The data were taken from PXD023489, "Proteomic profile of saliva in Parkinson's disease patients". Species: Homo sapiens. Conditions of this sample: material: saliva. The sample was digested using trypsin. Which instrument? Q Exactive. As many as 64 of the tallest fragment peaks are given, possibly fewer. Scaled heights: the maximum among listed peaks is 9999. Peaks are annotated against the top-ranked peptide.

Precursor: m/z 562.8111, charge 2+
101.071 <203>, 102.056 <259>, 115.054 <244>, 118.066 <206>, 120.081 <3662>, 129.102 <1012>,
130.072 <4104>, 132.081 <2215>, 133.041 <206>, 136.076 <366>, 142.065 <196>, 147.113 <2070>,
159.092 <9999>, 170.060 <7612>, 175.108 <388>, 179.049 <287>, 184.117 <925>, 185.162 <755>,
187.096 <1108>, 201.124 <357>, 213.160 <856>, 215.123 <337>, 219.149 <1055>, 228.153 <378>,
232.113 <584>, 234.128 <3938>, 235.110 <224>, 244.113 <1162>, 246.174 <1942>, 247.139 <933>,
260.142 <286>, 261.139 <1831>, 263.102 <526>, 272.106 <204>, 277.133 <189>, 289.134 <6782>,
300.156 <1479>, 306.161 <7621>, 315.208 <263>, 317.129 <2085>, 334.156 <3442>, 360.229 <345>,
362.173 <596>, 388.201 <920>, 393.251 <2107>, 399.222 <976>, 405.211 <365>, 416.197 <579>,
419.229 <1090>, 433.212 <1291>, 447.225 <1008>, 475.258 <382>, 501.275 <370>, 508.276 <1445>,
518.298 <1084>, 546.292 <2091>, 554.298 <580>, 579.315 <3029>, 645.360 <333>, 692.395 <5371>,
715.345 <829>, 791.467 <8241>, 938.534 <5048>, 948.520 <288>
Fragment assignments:
y1 +K 147.11
y3 +FV 393.25
y4 +D 508.28
y5 +A 579.32
y6 +L 692.40
y7 +V 791.47
y8 +F 938.53
b2 +WF 334.16
y1-18 129.10
a2 306.16
p-17^2 554.30
VL internal 213.16
DF-28 internal 235.11
DF internal 263.10
LAD internal 300.16
FVL internal 360.23
DFV internal 362.17
VLAD internal 399.22
ADFV internal 433.21
LADF internal 447.23
immonium F 120.08
immonium W 159.09
Peptide candidates:
* WFVLADFVK | confident
Modified residues: none | Chemical formula: C58H81N11O12 | Theoretical neutral mass: 1123.6066 Da | Share of listed intensity explained: 55% | Cleavages seen: 7 of 8 | Organism: Homo sapiens | Observed mass: 1123.608 Da